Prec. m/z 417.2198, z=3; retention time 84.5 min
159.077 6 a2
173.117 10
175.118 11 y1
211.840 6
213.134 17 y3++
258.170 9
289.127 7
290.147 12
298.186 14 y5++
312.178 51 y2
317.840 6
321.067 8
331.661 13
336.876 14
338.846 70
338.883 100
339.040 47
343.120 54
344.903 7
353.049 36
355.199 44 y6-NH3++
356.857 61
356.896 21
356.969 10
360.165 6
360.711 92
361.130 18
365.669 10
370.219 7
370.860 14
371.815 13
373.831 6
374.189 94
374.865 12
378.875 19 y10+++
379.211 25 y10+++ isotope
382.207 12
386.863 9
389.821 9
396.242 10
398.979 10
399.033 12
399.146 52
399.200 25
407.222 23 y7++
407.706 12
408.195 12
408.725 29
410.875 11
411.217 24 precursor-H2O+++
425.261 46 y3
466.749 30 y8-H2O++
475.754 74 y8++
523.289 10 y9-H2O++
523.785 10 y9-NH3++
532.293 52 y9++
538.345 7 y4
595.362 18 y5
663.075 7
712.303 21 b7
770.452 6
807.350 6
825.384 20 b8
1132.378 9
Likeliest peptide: DAIHSMGLIHR
Chance of being right: 0.99
PTMs: none | Molecular formula: C53H88N18O15S | Mass error: -1.7 ppm | Backbone bonds with an ion: 9 of 10 | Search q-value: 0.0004 | Species: Homo sapiens | Precursor neutral mass: 1248.638 Da | Residues the ladder does not order: S5-M6

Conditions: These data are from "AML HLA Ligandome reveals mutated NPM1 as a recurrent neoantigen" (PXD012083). The sample material stems from Homo sapiens. Conditions of this sample: material: peripheral blood mononuclear cells; clinical group: acute myeloid leukemia; extract: HLA-bound peptides (immunoprecipitation). The peptides under study were measured in the absence of a protease digestion step. The peptide ions were fragmented by CID.